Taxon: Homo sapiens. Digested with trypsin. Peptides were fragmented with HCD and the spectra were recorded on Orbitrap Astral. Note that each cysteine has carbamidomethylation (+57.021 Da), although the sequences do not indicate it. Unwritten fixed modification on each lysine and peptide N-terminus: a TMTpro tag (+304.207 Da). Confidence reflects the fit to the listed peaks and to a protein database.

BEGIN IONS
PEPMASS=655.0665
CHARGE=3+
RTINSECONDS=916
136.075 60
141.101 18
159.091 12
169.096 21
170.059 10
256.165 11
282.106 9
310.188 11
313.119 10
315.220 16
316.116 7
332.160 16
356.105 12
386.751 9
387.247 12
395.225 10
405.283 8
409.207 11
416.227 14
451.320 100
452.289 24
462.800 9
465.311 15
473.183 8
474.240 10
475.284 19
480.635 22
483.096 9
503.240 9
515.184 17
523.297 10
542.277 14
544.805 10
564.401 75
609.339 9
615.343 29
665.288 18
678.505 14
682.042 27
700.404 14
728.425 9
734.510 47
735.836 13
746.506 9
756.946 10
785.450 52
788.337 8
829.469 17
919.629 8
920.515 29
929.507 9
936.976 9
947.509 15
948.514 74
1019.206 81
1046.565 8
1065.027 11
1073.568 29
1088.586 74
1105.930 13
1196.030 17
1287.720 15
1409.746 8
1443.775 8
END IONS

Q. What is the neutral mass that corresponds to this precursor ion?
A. Take the m/z, subtract 1.00728, multiply what remains by 3, and you get 1962.178 Da.

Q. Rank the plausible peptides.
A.
  FYLGYPALGLLK (very high)

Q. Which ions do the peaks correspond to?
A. [(451.320, "y1+"), (564.401, "y2+"), (948.514, "b5+"), (136.075, "imm. Y"), (785.450, "b4+"), (734.510, "y4+"), (615.343, "b2+"), (920.515, "a5+"), (452.289, "b1+"), (332.160, "int YPA"), (728.425, "b3+")]